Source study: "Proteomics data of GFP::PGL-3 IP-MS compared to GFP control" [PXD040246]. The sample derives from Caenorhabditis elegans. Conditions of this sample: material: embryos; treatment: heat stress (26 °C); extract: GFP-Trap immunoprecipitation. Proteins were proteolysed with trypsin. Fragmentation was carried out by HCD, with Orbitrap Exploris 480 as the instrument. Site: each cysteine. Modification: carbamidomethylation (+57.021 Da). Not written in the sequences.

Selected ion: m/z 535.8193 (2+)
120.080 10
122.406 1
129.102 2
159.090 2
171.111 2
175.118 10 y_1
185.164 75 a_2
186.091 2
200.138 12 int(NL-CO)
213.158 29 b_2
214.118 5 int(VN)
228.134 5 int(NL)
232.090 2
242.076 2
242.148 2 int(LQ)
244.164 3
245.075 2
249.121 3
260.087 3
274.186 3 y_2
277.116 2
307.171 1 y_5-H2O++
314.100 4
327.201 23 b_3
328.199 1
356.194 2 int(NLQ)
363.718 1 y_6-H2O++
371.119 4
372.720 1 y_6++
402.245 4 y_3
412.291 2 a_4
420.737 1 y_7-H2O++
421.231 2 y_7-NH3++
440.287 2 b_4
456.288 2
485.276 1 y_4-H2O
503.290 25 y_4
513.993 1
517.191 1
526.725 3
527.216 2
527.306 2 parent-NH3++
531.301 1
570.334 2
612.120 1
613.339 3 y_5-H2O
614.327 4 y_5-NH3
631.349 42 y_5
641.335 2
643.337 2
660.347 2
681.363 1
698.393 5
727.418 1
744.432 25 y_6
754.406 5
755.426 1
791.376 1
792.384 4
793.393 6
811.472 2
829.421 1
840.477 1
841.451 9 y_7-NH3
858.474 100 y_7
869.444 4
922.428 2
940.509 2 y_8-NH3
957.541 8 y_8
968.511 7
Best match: LVNLQTQVR, 99%
Elemental formula: C46H83N15O14 | Calculated mass: 1069.6244 Da | Precursor mass error: -0.3 ppm | Intensity explained: 79% | Bonds covered: 8 of 8 | Order taken from the database: none